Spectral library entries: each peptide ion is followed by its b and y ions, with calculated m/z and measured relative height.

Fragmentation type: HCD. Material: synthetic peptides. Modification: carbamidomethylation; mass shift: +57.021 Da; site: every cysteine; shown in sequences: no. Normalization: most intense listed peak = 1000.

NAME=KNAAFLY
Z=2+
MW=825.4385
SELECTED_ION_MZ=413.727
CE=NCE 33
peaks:
182.081	1000 [y1]
243.145	90 [b2]
295.165	70 [y2]
314.182	80 [b3]
385.219	120 [b4]
532.288	420 [b5]
645.372	100 [b6]

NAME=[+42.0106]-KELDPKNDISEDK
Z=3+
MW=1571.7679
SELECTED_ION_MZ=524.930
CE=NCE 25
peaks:
147.113	40 [y1]
171.113	50 [b1]
262.140	40 [y2]
300.155	30 [b2]
413.239	20 [b3]
474.735	30 [y8 2+]
478.214	40 [y4]
523.262	1000 [y9 2+]
528.266	380 [b4]
580.775	10 [y10 2+]
591.298	20 [y5]
637.317	20 [y11 2+]
656.325	10 [b11 2+]
701.838	90 [y12 2+]
706.325	20 [y6]
820.368	70 [y7]
948.463	10 [y8]

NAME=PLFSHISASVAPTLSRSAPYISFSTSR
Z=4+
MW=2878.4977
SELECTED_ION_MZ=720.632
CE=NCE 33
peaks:
175.119	436 [y1]
211.144	345 [b2]
262.151	73 [y2]
291.655	55 [b5 2+]
348.197	55 [b6 2+]
358.213	73 [b3]
363.199	55 [y3]
391.713	73 [b7 2+]
427.232	55 [b8 2+]
445.245	91 [b4]
450.231	255 [y4]
470.748	200 [b9 2+]
582.303	273 [b5]
597.299	273 [y5]
608.332	55 [b18 3+]
614.323	55 [y17 3+]
647.346	55 [y18 3+]
684.331	491 [y6]
695.388	218 [b6]
729.870	55 [y13 2+]
782.420	109 [b7]
786.412	109 [y14 2+]
797.415	127 [y7]
836.936	182 [y15 2+]
853.457	164 [b8]
876.476	200 [b17 2+]
885.463	1000 [y16 2+]
890.461	55 [y25 3+]
902.469	73 [b26 3+]
920.981	218 [y17 2+]
940.489	255 [b9]
960.479	146 [y8]
970.515	73 [y18 2+]
1039.557	109 [b10]
1057.531	109 [y9]
1093.066	73 [y21 2+]
1110.594	109 [b11]
1128.568	73 [y10]
1215.600	109 [y11]

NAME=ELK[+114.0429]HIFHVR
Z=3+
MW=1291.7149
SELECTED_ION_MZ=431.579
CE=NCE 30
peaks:
175.119	260 [y1]
206.127	150 [y3 2+]
243.134	20 [b2]
274.187	200 [y2]
279.661	180 [y4 2+]
336.203	180 [y5 2+]
404.732	550 [y6 2+]
411.246	690 [y3]
485.272	20 [b3]
525.801	230 [y7 2+]
558.315	1000 [y4]
559.809	10 [b8 2+]
582.343	40 [y8 2+]
622.331	30 [b4]
671.399	390 [y5]
808.458	220 [y6]

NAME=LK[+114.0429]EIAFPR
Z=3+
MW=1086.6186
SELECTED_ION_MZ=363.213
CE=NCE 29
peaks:
136.589	50 [y2 2+]
175.119	410 [y1]
210.124	40 [y3 2+]
243.140	50 [b3 2+]
272.172	1000 [y2]
356.229	110 [b2]
419.240	560 [y3]
485.272	380 [b3]
490.277	910 [y4]
598.356	100 [b4]
603.361	130 [y5]
669.393	90 [b5]
732.404	100 [y6]

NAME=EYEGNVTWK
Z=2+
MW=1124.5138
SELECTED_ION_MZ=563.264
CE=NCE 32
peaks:
147.113	300 [y1]
293.113	140 [b2]
333.192	550 [y2]
434.240	780 [y3]
498.743	10 [y8 2+]
533.308	260 [y4]
647.351	140 [y5]
704.373	1000 [y6]
833.415	730 [y7]
996.479	60 [y8]

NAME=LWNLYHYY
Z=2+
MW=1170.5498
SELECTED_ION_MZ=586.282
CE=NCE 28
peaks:
182.081	1000 [y1]
300.171	390 [b2]
345.145	60 [y2]
414.214	200 [b3]
482.203	180 [y3]
645.267	230 [y4]
758.351	230 [y5]
872.394	870 [y6]
1058.473	240 [y7]

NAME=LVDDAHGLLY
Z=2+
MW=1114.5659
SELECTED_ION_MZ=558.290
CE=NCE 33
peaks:
182.081	705 [y1]
213.160	443 [b2]
295.165	205 [y2]
328.187	45 [b3]
354.669	68 [b7 2+]
411.211	23 [b8 2+]
443.214	11 [b4]
514.251	23 [b5]
602.330	216 [y5]
651.310	102 [b6]
673.367	148 [y6]
708.331	659 [b7]
788.394	102 [y7]
821.415	1000 [b8]
903.421	932 [y8]
934.499	250 [b9]
1002.489	284 [y9]

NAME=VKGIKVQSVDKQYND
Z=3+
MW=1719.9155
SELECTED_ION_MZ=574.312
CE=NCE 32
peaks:
134.045	250 [y1]
228.171	240 [b2]
248.088	230 [y2]
285.192	40 [b3]
398.276	400 [b4]
411.151	100 [y3]
527.816	40 [b10 2+]
539.210	40 [y4]
625.440	30 [b6]
655.893	80 [b12 2+]
662.331	220 [y11 2+]
667.305	100 [y5]
737.425	70 [b13 2+]
747.383	1000 [y13 2+]
782.332	260 [y6]
811.431	370 [y14 2+]
840.530	40 [b8]
881.400	90 [y7]
968.432	220 [y8]
1096.491	100 [y9]
1195.559	140 [y10]

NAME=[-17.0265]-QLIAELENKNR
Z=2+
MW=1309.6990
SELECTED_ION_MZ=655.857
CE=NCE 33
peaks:
175.119	400 [y1]
225.123	130 [b2]
289.162	290 [y2]
338.207	900 [b3]
387.217	180 [y6 2+]
409.245	500 [b4]
417.257	120 [y3]
451.738	130 [y7 2+]
487.257	510 [y8 2+]
531.300	470 [y4]
538.287	270 [b5]
543.799	160 [y9 2+]
660.342	580 [y5]
773.426	840 [y6]
902.469	800 [y7]
973.506	1000 [y8]